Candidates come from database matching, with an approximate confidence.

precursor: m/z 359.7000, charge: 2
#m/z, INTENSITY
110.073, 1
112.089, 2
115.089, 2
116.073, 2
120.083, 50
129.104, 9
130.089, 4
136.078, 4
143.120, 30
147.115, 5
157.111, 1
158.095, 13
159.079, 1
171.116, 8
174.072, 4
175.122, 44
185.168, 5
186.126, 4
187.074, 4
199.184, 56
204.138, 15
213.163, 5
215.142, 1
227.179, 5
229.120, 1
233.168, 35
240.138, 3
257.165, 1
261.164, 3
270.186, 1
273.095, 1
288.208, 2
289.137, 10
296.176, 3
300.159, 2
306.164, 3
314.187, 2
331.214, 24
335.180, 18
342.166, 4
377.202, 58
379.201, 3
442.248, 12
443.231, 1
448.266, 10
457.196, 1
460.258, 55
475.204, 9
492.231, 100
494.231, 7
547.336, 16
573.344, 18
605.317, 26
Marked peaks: 112.089: imm R-NH3, 157.111: y1-H2O, 158.095: y1-NH3, 159.079: internal DA-CO, 175.122: y1, 187.074: internal DA, 199.184: a2, 227.179: b2, 229.120: internal LD, 289.137: y2-NH3, 300.159: internal LDA, 306.164: y2, 377.202: y3, 475.204: y4-NH3, 492.231: y4, 605.317: y5
Assignment: LLDAMR (45%); else LIDAMR (45%); else ILDAMR (10%)
These differ only by I and L, which have the same mass.
Precursor neutral mass: 717.385 Da

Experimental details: The sample was sourced from Homo sapiens. The enzyme used for digestion was trypsin. Fragmentation by HCD.